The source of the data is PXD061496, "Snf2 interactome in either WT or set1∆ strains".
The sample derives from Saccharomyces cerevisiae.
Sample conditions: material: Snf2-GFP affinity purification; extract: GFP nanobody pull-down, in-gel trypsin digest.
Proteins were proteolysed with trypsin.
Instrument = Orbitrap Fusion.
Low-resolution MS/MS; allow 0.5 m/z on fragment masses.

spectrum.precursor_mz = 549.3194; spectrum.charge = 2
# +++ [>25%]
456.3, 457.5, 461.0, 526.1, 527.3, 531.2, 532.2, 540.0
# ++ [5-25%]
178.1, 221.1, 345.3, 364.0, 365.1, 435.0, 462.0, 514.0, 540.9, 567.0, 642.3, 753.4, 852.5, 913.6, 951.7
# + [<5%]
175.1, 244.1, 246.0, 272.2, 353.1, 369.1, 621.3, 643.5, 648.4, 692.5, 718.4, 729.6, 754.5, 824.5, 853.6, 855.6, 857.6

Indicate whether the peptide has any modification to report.
None.

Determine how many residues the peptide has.
It has 10 residues.

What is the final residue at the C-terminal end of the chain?
It is lysine (K).

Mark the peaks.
{"y3 +VVK": 345.3, "y6 +PAE": 642.3, "y9(2+) +RLD": 514.0, "b4": 456.3, "b7 +PAE": 753.4, "b9 +VV": 951.7, "y5-H2O": 527.3, "a8": 824.5, "precursor-H2O(2+)": 540.0, "y6 isotope": 643.5, "b7 isotope": 754.5}

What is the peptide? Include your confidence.
ARLDPAEVVK
Certainty: 95%
Next best: nothing close